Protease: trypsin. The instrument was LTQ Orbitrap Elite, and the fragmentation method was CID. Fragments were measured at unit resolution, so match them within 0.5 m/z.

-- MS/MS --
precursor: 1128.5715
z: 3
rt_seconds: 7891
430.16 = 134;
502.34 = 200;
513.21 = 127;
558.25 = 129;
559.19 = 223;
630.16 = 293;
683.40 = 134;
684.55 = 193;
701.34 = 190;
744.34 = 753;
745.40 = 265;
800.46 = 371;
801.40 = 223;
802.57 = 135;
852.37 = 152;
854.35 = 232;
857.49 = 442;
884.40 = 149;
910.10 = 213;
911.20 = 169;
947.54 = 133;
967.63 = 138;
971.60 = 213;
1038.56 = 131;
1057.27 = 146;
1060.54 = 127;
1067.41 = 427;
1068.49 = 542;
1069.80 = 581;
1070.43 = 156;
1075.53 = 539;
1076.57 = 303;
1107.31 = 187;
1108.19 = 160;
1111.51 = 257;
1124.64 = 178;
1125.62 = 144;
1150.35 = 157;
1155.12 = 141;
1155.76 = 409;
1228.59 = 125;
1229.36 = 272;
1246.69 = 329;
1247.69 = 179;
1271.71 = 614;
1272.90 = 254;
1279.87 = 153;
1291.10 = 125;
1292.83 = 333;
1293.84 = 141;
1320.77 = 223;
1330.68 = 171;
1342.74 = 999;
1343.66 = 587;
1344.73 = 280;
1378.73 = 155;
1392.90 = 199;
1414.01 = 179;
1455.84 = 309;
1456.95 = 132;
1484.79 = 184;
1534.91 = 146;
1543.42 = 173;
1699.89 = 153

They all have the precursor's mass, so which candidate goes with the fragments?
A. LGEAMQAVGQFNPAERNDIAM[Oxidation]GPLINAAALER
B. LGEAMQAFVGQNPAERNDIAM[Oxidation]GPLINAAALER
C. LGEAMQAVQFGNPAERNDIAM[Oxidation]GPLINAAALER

Choose C, LGEAMQAVQFGNPAERNDIAM[Oxidation]GPLINAAALER. Ion matches (b and y): 20 for A, 19 for B and 22 for C.

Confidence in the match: high
Assignments: 502.34 b(5)+ | 559.19 y(5)+ | 630.16 b(6)+ | 683.40 b(7)-H2O+ | 701.34 b(7)+ | 744.34 y(7)+ | 745.40 y(7)+ 13C | 800.46 b(8)+ | 801.40 b(8)+ 13C | 857.49 y(8)+ | 1057.27 b(20)++ | 1060.54 y(20)-H2O++ | 1069.80 y(20)++ | 1075.53 b(10)+ | 1076.57 b(10)+ 13C | 1124.64 y(11)+ | 1125.62 y(11)+ 13C | 1155.12 y(22)++ | 1228.59 y(23)++ or b(12)-H2O+ | 1246.69 b(12)+ | 1247.69 b(12)+ 13C | 1271.71 y(12)+ | 1272.90 y(12)+ 13C | 1292.83 y(24)++ | 1320.77 b(25)++ | 1342.74 y(13)+ | 1455.84 y(14)+ | 1456.95 y(14)+ 13C | 1699.89 b(16)+